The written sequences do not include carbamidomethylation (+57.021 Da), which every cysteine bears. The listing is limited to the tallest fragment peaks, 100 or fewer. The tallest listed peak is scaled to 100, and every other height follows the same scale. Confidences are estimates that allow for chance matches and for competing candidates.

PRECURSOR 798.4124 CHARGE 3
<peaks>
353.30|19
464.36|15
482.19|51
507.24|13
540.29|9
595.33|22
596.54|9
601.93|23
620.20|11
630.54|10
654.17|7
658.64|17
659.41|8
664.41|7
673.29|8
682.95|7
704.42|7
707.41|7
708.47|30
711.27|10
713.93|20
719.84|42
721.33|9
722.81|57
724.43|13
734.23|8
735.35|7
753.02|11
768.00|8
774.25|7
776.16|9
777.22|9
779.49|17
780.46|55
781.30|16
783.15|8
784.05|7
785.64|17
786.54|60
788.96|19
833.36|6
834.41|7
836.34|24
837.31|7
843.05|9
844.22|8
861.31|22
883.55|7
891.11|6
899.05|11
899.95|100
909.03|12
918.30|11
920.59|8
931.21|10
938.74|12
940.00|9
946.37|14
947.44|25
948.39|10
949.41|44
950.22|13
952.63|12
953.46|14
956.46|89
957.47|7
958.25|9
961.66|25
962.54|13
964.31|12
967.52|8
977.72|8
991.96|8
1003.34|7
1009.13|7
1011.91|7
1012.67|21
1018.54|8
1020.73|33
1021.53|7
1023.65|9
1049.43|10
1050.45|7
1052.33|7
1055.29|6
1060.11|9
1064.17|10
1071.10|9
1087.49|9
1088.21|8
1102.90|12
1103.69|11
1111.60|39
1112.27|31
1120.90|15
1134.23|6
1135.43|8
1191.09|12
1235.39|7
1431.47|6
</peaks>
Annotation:
- 353.30: y_3 +SLK[+6.0201]
- 482.19: y_4 +E
- 595.33: y_5 +L
- 708.47: y_6 +L
- 836.34: y_7 +Q
- 949.41: y_8 +L
- 601.93: y_11++ +PGV
- 630.54: y_12++ +G
- 724.43: y_14++ +MG
- 861.31: y_16++ +NC
- 1018.54: y_19++ +LSN
- 786.54: b_7
- 946.37: b_8 +C
- 1134.23: b_10 +MG
- 673.29: b_13++ +GPG
- 722.81: b_14++ +V
- 779.49: b_15++ +L
- 899.95: b_17++ +QL
- 956.46: b_18++ +L
- 1020.73: b_19++ +E
- 1120.90: b_21++ +SL
- 540.29: b_5-H2O
- 664.41: b_13-H2O++
- 713.93: b_14-H2O++
- 834.41: b_16-H2O++
- 891.11: b_17-H2O++
- 947.44: b_18-H2O++
- 1011.91: b_19-H2O++
- 1112.27: b_21-H2O++
- 918.30: y_17++ or a_8
- 837.31: y_7 isotope
- 950.22: y_8 isotope
Peptide candidates:
#1 ELDLSNNCMGGPGVLQLLESLK[+6.0201] [99%]
PTMs: a heavy SILAC label on K22
Elemental formula: C95[13C]6H171N27O35S2
Calculated monoisotopic mass: 2392.2074 Da
Precursor error: +3.3 ppm
Matched intensity: 51%
Protein match: Ribonuclease inhibitor (Rnh1, Q91VI7)
Location: 397-418
Order taken from the database: E1-D3, L4-N6, M9-G10, P12-G13, S20-L21

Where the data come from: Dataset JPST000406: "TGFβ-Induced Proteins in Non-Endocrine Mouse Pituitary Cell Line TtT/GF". The origin of the sample is Mus musculus. Recorded for this sample: strain: TtT/GF; material: cultured cells; silac mix: vehicle (light) and SB431542 TGFβ receptor I inhibitor (heavy); fraction: fraction 2. Proteins were subjected to digestion with trypsin. Recorded on LTQ Orbitrap. Fragment m/z values are accurate only to about 0.5.